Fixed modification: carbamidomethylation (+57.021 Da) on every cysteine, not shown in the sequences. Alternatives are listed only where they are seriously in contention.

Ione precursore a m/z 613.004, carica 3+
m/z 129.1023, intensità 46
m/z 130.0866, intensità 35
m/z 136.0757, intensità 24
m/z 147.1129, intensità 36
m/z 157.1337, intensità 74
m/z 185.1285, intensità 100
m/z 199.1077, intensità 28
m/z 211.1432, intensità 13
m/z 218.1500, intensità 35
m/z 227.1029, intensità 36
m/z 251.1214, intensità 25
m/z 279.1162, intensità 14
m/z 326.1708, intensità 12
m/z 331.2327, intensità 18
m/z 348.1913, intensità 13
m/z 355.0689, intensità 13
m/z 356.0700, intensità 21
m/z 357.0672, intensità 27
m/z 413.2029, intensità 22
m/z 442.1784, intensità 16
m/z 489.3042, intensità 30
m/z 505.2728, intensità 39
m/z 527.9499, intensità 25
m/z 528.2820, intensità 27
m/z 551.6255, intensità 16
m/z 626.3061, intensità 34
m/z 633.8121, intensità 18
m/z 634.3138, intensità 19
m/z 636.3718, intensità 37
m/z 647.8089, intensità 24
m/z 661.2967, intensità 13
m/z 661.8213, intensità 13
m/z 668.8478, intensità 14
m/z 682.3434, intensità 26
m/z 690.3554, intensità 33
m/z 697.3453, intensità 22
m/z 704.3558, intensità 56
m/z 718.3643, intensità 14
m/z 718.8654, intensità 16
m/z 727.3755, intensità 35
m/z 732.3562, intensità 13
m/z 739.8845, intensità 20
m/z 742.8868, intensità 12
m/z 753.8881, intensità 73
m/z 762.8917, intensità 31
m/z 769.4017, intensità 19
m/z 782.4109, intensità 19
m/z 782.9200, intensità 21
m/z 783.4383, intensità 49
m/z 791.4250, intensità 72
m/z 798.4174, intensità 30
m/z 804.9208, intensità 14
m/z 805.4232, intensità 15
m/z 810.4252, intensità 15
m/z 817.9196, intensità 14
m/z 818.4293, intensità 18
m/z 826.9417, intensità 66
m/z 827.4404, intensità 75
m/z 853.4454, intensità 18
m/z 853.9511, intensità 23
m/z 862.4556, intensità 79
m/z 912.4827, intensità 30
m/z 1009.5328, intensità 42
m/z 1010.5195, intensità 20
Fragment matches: y1+ +K 147.1129, y2+ +A 218.1500, y3+ +I 331.2327, y12++ 742.8868, y13++ +P 791.4250, y13+++ 527.9499, y14++ +A 826.9417, y14+++ 551.6255, y15++ +A 862.4556, b2+ +LA 185.1285, y1-H2O+ 129.1023, y1-NH3+ 130.0866, y13-H2O++ 782.4109, y13-NH3++ 782.9200, y14-NH3++ 818.4293, y15-H2O++ 853.4454, y15-NH3++ 853.9511, a2+ 157.1337, y13+++ isotope 528.2820, y14++ isotope 827.4404
Peptide candidates: {"LAAPLIFWENTLVIAK, carrying a calcium ion in place of two protons (+37.947 Da) at an undetermined site": "40%"}
Precursor neutral mass: 1835.990 Da

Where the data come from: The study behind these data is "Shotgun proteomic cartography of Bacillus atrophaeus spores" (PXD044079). The sample analysed here came from Bacillus atrophaeus ATCC 9372. Experimental condition: strain: ATCC 9372; material: spores; extract: SDS-PAGE single band, trypsin digest. Digestion protease: trypsin. For these measurements the instrument was Q Exactive HF.